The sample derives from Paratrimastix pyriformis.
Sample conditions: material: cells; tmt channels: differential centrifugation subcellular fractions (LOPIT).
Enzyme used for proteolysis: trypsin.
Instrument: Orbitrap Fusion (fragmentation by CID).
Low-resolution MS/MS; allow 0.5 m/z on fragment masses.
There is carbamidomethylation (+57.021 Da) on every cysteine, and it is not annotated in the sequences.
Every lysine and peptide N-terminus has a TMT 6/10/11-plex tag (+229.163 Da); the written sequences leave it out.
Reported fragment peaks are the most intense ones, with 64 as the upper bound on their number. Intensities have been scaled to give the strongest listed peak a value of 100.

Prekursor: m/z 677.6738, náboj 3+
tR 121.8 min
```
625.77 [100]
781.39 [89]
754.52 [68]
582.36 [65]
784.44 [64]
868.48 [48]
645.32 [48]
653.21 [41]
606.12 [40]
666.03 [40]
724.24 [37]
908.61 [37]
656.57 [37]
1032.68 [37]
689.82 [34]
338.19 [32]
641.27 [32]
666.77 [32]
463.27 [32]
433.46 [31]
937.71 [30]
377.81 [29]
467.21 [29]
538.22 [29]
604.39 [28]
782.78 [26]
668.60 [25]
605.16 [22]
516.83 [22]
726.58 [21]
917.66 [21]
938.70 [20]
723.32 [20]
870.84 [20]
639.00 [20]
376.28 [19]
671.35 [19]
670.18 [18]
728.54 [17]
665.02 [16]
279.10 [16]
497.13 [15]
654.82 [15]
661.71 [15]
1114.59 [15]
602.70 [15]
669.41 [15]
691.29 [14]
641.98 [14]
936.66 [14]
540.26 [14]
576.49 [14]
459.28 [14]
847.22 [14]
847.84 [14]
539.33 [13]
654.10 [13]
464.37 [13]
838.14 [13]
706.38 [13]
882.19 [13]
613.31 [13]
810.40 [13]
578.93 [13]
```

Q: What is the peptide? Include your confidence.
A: IGAVAIYDMSGADAEYR, secure

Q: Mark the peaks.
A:
338.19 y2
467.21 y3
516.83 b8 2+
538.22 y4
539.33 y4 isotope
582.36 b9 2+
625.77 b10 2+
641.27 b5
645.32 b11-H2O 2+
653.21 y5
654.10 y5 isotope
654.82 b11 2+
689.82 b12 2+
706.38 y6-H2O
724.24 y6
754.52 b6
781.39 y7
782.78 b14 2+
868.48 y8
917.66 b7
1032.68 b8
1114.59 y10

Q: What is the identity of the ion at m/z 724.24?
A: The peak at m/z 724.24 belongs to y6, i.e. the last 6 residues (ADAEYR), charge 1+.

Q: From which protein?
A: Selenocysteine insertion sequence-binding protein 2 (PAPYR_5809, A0ABQ8UJ15), residues 105 to 121.

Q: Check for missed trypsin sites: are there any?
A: No, none.

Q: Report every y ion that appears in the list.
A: y2, y3, y4, y5, y6, y7, y8 and y10.